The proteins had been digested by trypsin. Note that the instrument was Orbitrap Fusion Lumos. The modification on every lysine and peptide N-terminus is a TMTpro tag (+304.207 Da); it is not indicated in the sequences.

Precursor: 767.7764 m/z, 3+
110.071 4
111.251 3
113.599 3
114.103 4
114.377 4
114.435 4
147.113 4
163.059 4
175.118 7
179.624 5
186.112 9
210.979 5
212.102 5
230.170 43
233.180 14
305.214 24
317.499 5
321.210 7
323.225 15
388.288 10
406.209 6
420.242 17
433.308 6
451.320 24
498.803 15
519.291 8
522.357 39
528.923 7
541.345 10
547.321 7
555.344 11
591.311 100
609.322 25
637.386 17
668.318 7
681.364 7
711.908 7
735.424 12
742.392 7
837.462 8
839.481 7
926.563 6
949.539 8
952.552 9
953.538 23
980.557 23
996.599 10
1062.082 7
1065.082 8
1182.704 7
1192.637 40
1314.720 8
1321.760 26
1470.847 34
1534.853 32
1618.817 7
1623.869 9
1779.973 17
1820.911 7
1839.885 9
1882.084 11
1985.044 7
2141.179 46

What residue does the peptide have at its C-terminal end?
Lysine, written K.

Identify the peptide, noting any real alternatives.
DSGKLPDTLEDAK
Certainty: 0.99
Lower-ranked matches: none

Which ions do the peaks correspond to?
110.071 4 unknown
111.251 3 unknown
113.599 3 unknown
114.103 4 unknown
114.377 4 unknown
114.435 4 unknown
147.113 4 unknown
163.059 4 unknown
175.118 7 unknown
179.624 5 unknown
186.112 9 unknown
210.979 5 unknown
212.102 5 unknown
230.170 43 unknown
233.180 14 unknown
305.214 24 cleaved tag
317.499 5 unknown
321.210 7 unknown
323.225 15 unknown
388.288 10 unknown
406.209 6 unknown
420.242 17 b1
433.308 6 y1-H2O
451.320 24 y1
498.803 15 b4^2+
519.291 8 unknown
522.357 39 y2
528.923 7 unknown
541.345 10 unknown
547.321 7 unknown
555.344 11 b5^2+
591.311 100 unknown
609.322 25 unknown
637.386 17 y3
668.318 7 unknown
681.364 7 unknown
711.908 7 b8^2+
735.424 12 unknown
742.392 7 unknown
837.462 8 unknown
839.481 7 unknown
926.563 6 unknown
949.539 8 unknown
952.552 9 unknown
953.538 23 unknown
980.557 23 y6
996.599 10 b4
1062.082 7 unknown
1065.082 8 unknown
1182.704 7 unknown
1192.637 40 y8
1314.720 8 unknown
1321.760 26 b7
1470.847 34 unknown
1534.853 32 unknown
1618.817 7 unknown
1623.869 9 unknown
1779.973 17 b11
1820.911 7 unknown
1839.885 9 unknown
1882.084 11 y12
1985.044 7 unknown
2141.179 46 unknown

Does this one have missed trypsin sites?
Count: 1. Location: after K4.

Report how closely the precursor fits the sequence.
A theoretical m/z of 767.7755 puts the error at +1.2 ppm.

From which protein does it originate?
WW domain-binding protein 4 (Wbp4, Q61048), residues 210 to 222.